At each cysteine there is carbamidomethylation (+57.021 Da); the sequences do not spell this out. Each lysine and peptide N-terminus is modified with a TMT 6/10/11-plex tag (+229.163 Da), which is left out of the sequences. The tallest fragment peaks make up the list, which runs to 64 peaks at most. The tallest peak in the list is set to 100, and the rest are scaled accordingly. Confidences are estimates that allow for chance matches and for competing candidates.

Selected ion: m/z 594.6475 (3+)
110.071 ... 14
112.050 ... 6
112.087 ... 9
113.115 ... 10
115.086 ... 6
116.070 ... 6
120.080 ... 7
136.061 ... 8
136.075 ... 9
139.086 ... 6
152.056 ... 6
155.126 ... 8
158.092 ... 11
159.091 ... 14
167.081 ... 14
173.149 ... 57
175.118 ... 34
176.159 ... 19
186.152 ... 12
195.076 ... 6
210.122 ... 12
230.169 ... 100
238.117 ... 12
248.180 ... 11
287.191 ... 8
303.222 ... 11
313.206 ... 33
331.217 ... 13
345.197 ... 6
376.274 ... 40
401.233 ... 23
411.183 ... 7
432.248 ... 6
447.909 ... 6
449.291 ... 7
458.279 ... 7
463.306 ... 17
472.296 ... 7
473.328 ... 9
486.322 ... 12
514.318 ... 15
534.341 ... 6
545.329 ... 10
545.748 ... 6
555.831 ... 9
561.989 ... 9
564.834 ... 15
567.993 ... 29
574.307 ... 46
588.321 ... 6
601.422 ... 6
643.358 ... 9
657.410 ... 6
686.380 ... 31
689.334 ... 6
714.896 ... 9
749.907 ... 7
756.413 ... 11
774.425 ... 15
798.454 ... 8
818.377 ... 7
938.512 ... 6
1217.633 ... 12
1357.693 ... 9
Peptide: T(+79.97)PVKEDWNVR
Probability: 0.99
Elemental formula: C71[13C]8H127N18[15N]2O24P | Error: -4.0 ppm | Matched intensity: 32% | Bond coverage: 6 of 9 | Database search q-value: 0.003 | Protein match: General transcription factor II-I (GTF2I, P78347) | Protein's organism: Homo sapiens | Observed mass: 1780.921 Da | Order taken from the database: P2-V3, W7-V9
Ion assignments: 230.169: cleaved tag; 574.307: y4; 175.118: y1; 686.380: y9^2+; 159.091: immonium W; 158.092: y1-17; 561.989: parent-98^3+; 112.087: immonium R-17; 555.831: b6-98^2+; 411.183: b1; 818.377: y6; 689.334: y5; 588.321: y7^2+

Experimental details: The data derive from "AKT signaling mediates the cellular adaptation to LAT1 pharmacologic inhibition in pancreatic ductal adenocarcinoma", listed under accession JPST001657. The sample was taken from Homo sapiens. Cleavage enzyme: trypsin. Data were collected on Q Exactive.